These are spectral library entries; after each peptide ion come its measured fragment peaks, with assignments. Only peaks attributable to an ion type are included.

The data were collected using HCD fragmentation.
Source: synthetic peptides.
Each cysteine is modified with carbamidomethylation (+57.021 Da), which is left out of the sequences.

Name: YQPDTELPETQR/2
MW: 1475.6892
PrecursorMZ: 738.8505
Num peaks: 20
136.075 145 immonium Y
264.134 13 a2
275.102 61 b2-NH3
292.128 252 b2
442.192 47 QPDT internal
584.285 172 y10-H2O 2+
593.291 999 y10 2+
630.319 150 y5
648.314 14 y11-H2O 2+
657.318 19 y11 2+
729.845 22 precursor-H2O 2+
730.340 33 precursor-NH3 2+
743.403 61 y6
847.383 15 b7
872.446 34 y7
973.493 44 y8
1088.522 28 y9
1167.557 14 y10-H2O
1168.547 21 y10-NH3
1185.572 569 y10
Conf.: almost certain, 99%